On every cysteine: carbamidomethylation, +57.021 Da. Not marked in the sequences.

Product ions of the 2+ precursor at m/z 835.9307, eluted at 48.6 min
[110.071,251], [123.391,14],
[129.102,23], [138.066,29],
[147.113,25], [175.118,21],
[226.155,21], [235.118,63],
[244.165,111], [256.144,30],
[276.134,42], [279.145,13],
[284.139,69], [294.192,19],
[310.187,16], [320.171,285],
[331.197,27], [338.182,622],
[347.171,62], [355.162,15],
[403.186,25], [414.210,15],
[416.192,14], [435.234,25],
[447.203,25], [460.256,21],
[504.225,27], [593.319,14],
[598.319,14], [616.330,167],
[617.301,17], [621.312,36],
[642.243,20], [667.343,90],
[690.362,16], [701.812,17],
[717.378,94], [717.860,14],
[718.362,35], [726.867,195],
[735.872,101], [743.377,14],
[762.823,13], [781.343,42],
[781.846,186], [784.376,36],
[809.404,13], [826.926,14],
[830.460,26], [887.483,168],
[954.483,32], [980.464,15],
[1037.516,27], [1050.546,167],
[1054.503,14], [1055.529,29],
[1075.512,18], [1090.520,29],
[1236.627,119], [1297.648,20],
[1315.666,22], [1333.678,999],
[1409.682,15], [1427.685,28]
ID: SLHPWYGITPTSSPK (confidence 99%)
Modified residues: none | Error: +0.3 ppm | Matched intensity: 84% | Bonds covered: 11 of 14 | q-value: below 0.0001 | Protein's organism: Homo sapiens
Fragment ions:
[110.071,251] = H immonium, [123.391,14] = ?,
[129.102,23] = y1-H2O, [138.066,29] = ?,
[147.113,25] = y1, [175.118,21] = ?,
[226.155,21] = y2-H2O, [235.118,63] = HP internal,
[244.165,111] = y2, [256.144,30] = PW-CO internal,
[276.134,42] = ?, [279.145,13] = ?,
[284.139,69] = PW internal, [294.192,19] = ?,
[310.187,16] = a3, [320.171,285] = b3-H2O,
[331.197,27] = y3, [338.182,622] = b3,
[347.171,62] = ?, [355.162,15] = ?,
[403.186,25] = ?, [414.210,15] = ?,
[416.192,14] = ?, [435.234,25] = b4,
[447.203,25] = PWY internal, [460.256,21] = ?,
[504.225,27] = PWYG internal, [593.319,14] = a5,
[598.319,14] = y6-H2O, [616.330,167] = y6,
[617.301,17] = ?, [621.312,36] = b5,
[642.243,20] = ?, [667.343,90] = y12(2+),
[690.362,16] = ?, [701.812,17] = ?,
[717.378,94] = y7, [717.860,14] = ?,
[718.362,35] = ?, [726.867,195] = y13-H2O(2+),
[735.872,101] = y13(2+), [743.377,14] = ?,
[762.823,13] = ?, [781.343,42] = ?,
[781.846,186] = ?, [784.376,36] = b6,
[809.404,13] = ?, [826.926,14] = precursor-H2O(2+),
[830.460,26] = y8, [887.483,168] = y9,
[954.483,32] = b8, [980.464,15] = ?,
[1037.516,27] = b9-H2O, [1050.546,167] = y10,
[1054.503,14] = ?, [1055.529,29] = b9,
[1075.512,18] = ?, [1090.520,29] = ?,
[1236.627,119] = y11, [1297.648,20] = ?,
[1315.666,22] = y12-H2O, [1333.678,999] = y12,
[1409.682,15] = b13-H2O, [1427.685,28] = b13

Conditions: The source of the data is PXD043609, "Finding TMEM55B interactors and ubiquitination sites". Sample source (organism): Homo sapiens. Sample details: strain: U2OS; material: cells; genotype: overexpression of TMEM55B-GFP; extract: GFP immunoprecipitation, gel bands. Peptides were generated by digestion with trypsin. The instrument in this experiment was Orbitrap Fusion Lumos; ions were fragmented by HCD.